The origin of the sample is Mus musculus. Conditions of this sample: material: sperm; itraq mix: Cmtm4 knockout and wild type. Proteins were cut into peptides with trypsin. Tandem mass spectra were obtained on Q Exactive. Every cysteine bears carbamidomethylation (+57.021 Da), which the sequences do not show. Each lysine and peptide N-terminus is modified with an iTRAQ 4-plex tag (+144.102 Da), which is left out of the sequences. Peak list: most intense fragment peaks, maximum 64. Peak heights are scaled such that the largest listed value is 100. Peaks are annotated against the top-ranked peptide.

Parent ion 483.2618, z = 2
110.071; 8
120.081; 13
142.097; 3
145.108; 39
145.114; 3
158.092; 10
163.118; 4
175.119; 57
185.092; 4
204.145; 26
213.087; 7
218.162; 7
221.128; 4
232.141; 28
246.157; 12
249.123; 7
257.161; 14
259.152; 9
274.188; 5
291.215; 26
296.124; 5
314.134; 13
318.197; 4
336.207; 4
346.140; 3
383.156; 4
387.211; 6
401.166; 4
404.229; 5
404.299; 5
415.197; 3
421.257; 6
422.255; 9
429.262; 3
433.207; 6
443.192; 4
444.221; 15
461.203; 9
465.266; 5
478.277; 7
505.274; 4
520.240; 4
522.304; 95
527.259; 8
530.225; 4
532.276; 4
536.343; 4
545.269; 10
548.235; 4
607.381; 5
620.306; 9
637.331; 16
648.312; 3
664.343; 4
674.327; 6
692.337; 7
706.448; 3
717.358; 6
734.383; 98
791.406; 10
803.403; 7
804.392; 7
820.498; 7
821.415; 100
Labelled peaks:
734.383 y6
522.304 y4
175.119 y1
145.108 tag ion
232.141 b1
204.145 a1
637.331 y5
444.221 b3
257.161 y2-NH3
120.081 immonium F
314.134 internal-PDT
545.269 b4
791.406 b6
158.092 y1-NH3
461.203 internal-PDTF
620.306 y5-NH3
527.259 b4-H2O
692.337 b5
213.087 internal-PD
249.123 internal-TF
717.358 y6-NH3
421.257 y3
674.327 b5-H2O
296.124 internal-PDT-H2O
404.229 y3-NH3
274.188 y2
221.128 internal-TF-CO
505.274 y4-NH3
664.343 a5
185.092 internal-PD-CO
ID: SPDTFVR [0.99]
PTMs: only the fixed ones
Formula: C40[13C]3H68N11[15N]O13
Precursor error: -1.0 ppm
Matched intensity: 65%